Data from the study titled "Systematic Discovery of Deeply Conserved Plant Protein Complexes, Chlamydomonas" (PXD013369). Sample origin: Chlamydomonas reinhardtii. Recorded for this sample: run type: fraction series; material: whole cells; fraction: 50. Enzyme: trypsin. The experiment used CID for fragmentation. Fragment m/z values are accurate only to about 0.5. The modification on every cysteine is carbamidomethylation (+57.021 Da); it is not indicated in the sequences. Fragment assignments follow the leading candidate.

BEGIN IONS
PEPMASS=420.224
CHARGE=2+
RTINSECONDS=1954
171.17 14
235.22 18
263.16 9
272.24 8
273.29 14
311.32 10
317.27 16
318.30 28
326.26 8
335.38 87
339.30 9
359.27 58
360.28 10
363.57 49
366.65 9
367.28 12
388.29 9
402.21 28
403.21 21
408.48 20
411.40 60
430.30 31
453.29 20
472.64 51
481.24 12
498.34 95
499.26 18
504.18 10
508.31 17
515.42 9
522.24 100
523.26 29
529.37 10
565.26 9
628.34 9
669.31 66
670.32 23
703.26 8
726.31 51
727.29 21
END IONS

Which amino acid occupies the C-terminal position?
Arginine, written R.

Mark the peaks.
272.24 [y(2)], 359.27 [y(3)], 522.24 [y(4)], 669.31 [y(5)], 335.38 [y(5)^2+], 726.31 [y(6)], 363.57 [y(6)^2+], 171.17 [b(2)], 318.30 [b(3)], 481.24 [b(4)], 453.29 [a(4)], 411.40 [p-H2O^2+], 360.28 [y(3) iso1], 523.26 [y(4) iso1], 670.32 [y(5) iso1], 727.29 [y(6) iso1]

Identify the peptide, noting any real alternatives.
LGFYSPR (high, 99%)

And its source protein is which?
CAP-Gly domain-containing protein (CHLRE_15g636300v5, A0A2K3CWG9), residues 97 to 103.